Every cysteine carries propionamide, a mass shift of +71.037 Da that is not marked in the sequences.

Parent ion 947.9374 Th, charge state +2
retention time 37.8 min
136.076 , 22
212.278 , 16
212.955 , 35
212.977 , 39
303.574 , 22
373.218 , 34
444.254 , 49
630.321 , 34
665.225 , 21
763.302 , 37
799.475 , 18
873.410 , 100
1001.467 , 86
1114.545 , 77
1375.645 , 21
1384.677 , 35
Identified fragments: y3+ 373.218; y4+ 444.254; y6+ 630.321; y9+ 873.410; y10+ 1001.467; y11+ 1114.545; y14+ 1384.677; b6-NH3+ 665.225; b7-H2O+ 763.302; Y immonium 136.076
Peptide call: EAYM[Oxidation]GNVLQGGEGQ[Deamidated]APTR - 0.90
Modifications: oxidation on M4 and deamidation on Q14
Monoisotopic mass: 1893.8527 Da
Mass error: +4.0 ppm
Intensity explained: 76%
Backbone bonds with an ion: 7 of 17

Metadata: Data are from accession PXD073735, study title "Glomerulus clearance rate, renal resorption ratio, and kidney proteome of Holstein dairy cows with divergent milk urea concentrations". Derived from Bos taurus. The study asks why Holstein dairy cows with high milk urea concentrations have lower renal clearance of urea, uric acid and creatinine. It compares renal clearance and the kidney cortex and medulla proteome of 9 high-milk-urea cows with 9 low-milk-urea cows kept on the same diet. The sample: strain: German Holstein; material: kidney cortex and medulla; medium: total mixed ration, 15% crude protein. The proteins had been digested by trypsin. Acquisition instrument: Q Exactive HF.